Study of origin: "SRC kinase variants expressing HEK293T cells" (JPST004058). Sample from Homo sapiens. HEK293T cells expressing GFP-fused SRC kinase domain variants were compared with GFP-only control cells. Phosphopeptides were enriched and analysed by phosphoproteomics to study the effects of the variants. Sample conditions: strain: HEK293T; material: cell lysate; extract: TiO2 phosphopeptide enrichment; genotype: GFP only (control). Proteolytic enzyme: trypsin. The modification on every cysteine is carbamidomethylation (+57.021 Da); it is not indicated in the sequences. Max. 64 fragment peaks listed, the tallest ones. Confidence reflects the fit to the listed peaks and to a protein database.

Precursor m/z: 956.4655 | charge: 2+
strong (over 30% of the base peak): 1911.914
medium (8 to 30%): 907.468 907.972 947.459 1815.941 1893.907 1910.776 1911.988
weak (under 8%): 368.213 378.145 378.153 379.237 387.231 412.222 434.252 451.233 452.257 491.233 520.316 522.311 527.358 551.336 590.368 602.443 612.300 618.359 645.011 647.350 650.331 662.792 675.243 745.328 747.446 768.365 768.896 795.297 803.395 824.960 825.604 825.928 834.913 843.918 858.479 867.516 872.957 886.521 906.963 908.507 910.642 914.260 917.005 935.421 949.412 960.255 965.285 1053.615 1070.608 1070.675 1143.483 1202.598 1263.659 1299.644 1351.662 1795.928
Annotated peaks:
| m/z | ion |
|---|---|
| 452.26 | y4 |
| 551.34 | y5 +V |
| 747.45 | y7 +PV |
| 872.96 | y17^2 |
| 378.15 | b3 +S[Phospho]PL |
| 491.23 | b4 +L |
| 434.25 | y4-H2O |
| 858.48 | y8-NH3 |
| 745.33 | b8-H3PO4 |
| 907.47 | prec-H3PO4^2 |
| 947.46 | prec-H2O^2 |
| 1911.91 | prec |
| 907.97 | prec-H3PO4^2 13C |
Peptide matches:
- S[Phospho]PLLAGGS[Phospho]PPQPVVPAHK | probable
Modifications: phosphorylation on S1 and phosphorylation on S8
Elemental formula: C80H132N22O28P2
Monoisotopic mass: 1910.9057 Da
Precursor error: +5.6 ppm
Explained intensity: 53%
Bond coverage: 6 of 17
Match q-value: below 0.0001
Source protein: Nucleoporin NUP35 (NUP35, Q8NFH5)
Organism: Homo sapiens
Measured neutral mass: 1910.916 Da
Residues whose order the peaks leave open: P2-L3, A5-Q11, P12-V13, P15-K18